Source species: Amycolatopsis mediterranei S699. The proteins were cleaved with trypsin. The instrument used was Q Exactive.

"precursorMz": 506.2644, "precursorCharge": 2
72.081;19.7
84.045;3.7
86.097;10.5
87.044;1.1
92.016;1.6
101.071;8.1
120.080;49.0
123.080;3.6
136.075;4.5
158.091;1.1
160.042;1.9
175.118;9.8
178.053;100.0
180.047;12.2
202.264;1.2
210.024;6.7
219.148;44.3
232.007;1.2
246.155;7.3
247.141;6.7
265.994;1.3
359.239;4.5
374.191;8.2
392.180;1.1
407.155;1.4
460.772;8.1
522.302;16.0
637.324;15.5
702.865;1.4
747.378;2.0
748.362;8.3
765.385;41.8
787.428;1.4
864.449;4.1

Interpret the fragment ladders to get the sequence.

Precursor (2+) at m/z 506.2644: neutral mass 1010.514 Da.

Beginning at water plus a proton (19.018), read the y ions from the C-terminus:
y1 175.118: +156.100 = R
y2 246.155: +71.037 = A
y3 359.239: +113.084 = L/I
y4 522.302: +163.063 = Y
y5 637.324: +115.022 = D
y6 765.385: +128.061 = Q
y7 864.449: +99.064 = V
From the final y ion to the whole peptide (MH+): 147.07 = F

Result: FVQDYLAR, 1010.519 Da (calculated). The masses do not tell L from I, so that choice is not read from the ladders.

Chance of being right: 90%
Annotation: {"y1": 175.118, "y2": 246.155, "y3": 359.239, "y4": 522.302, "y5": 637.324, "y6": 765.385, "y7": 864.449, "b2": 247.141, "y1-NH3": 158.091, "y6-H2O": 747.378, "y6-H2O^2": 374.191, "b6-H2O": 748.362, "a2": 219.148, "int(DYL)": 392.180, "int(QDY)": 407.155, "imm(V)": 72.081, "imm(Q-NH3)": 84.045, "imm(L/I)": 86.097, "imm(Q)": 101.071, "imm(F)": 120.080, "imm(Y)": 136.075}